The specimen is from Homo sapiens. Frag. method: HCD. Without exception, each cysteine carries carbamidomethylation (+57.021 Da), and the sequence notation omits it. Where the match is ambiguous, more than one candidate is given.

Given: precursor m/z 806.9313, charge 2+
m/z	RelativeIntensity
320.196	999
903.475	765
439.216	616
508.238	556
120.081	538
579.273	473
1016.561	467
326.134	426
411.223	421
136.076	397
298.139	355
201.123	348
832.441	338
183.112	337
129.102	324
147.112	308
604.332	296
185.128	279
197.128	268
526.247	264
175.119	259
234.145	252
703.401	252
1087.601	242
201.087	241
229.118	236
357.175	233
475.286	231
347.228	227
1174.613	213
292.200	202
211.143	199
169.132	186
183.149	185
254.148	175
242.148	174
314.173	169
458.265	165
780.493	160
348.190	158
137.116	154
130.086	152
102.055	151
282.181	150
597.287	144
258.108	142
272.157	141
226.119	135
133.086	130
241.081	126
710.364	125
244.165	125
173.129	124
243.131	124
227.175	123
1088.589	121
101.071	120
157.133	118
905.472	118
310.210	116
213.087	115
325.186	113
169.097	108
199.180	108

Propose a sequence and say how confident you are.
1. [-17.0265]-QDVLSALAEVEQLSK (prob. 99%)

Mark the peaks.
- 903.48: y(8)
- 439.22: b(4)
- 508.24: b(5)-H2O
- 579.27: b(6)-H2O
- 1016.56: y(9)
- 326.13: b(3)
- 411.22: a(4)
- 298.14: a(3)
- 201.12: int(LS)
- 832.44: y(7)
- 183.11: int(LS-H2O)
- 129.10: y(1)-H2O
- 147.11: y(1)
- 604.33: y(5)
- 185.13: int(AL)
- 526.25: b(5)
- 234.15: y(2)
- 703.40: y(6)
- 1087.60: y(10)
- 201.09: int(AE)
- 229.12: int(EV)
- 357.18: int(VEQ)
- 475.29: y(4)
- 347.23: y(3)
- 1174.61: y(11)
- 254.15: int(LSA-H2O)
- 242.15: int(QL)
- 314.17: int(LAE)
- 458.27: y(4)-NH3
- 130.09: y(1)-NH3
- 102.06: immonium E
- 597.29: b(6)
- 258.11: int(EQ)
- 272.16: int(LSA)
- 710.36: b(7)
- 173.13: int(LS-CO)
- 101.07: immonium Q
- 157.13: int(AL-CO)

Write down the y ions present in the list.
y1, y2, y3, y4, y5, y6, y7, y8, y9, y10 and y11.

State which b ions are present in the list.
b3, b4, b5, b6 and b7.